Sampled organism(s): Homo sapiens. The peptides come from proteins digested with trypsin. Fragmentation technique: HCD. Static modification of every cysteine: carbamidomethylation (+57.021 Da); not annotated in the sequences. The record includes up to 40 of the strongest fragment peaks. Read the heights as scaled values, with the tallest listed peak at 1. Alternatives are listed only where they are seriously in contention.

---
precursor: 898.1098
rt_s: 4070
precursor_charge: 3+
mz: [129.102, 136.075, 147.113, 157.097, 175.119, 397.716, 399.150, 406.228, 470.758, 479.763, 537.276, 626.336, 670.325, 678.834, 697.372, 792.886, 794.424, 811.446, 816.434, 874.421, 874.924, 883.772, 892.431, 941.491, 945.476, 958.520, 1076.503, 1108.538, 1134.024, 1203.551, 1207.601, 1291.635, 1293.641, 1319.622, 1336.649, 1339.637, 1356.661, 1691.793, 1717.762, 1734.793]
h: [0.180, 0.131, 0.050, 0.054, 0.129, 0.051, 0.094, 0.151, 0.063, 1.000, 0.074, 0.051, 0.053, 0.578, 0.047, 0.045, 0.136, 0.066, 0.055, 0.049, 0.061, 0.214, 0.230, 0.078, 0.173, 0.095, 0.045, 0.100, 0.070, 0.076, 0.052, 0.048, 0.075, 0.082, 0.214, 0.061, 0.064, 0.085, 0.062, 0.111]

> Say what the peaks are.
129.102: a1, 136.075: imm(Y), 157.097: b1, 175.119: y1, 397.716: y7-NH3++, 399.150: int PGED, 406.228: y7++, 470.758: y8-H2O++, 479.763: y8++, 537.276: y9++, 626.336: y5-NH3, 670.325: y12-NH3++, 678.834: y12++, 697.372: y6-NH3, 792.886: y14++, 794.424: y7-NH3, 811.446: y7, 816.434: b6, 874.421: y15++, 874.924: y15++ iso1, 892.431: precursor-NH3+++, 941.491: y8-NH3, 945.476: b7, 958.520: y8, 1076.503: y18++, 1108.538: b8, 1134.024: y19++, 1203.551: y20-NH3++, 1207.601: b9, 1319.622: b10-NH3, 1336.649: b10, 1339.637: y12-NH3, 1356.661: y12, 1717.762: b14-NH3, 1734.793: b14

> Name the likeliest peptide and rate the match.
(+43.01)-LIRDFQEYVEPGEDFPASPQRR (secure)

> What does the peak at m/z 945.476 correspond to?
The ion at m/z 945.476 is b7, corresponding to the first 7 residues (LIRDFQE), charge 1+.

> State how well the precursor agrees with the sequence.
Against the calculated m/z of 898.1087, the error is +1.3 ppm.